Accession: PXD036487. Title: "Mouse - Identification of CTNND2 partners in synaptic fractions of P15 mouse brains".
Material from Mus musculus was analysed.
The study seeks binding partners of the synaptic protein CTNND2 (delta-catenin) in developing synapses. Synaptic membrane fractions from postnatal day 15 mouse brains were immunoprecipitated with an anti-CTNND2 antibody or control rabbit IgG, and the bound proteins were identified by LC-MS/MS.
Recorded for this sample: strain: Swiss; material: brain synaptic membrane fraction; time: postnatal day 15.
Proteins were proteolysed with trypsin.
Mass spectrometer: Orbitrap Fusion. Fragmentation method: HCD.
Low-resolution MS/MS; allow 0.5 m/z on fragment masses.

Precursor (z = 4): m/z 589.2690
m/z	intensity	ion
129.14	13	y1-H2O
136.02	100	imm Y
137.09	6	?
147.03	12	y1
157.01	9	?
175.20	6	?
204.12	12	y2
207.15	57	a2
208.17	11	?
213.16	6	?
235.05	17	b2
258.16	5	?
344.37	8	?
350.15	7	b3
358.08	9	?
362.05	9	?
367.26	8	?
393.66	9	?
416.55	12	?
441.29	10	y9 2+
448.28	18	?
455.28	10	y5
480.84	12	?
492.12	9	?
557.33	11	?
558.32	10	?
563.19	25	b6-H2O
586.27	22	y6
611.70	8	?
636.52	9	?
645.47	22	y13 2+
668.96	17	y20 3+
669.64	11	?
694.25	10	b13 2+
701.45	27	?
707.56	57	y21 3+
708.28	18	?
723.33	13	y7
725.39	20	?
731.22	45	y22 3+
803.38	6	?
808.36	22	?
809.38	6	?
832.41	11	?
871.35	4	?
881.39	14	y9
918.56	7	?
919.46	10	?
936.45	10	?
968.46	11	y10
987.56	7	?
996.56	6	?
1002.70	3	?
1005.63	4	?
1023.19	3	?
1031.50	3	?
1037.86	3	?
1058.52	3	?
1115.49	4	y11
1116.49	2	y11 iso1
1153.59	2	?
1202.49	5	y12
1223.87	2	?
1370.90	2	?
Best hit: YADSSGRNTLSSFSSAHMGGHGK (confident, 99%)
Mods: none; Molecular formula: C97H148N32O35S; Bond coverage: 13 of 22; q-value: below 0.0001; Organism: Mus musculus; Order taken from the database: S4-L10, S15-A16, G19-H21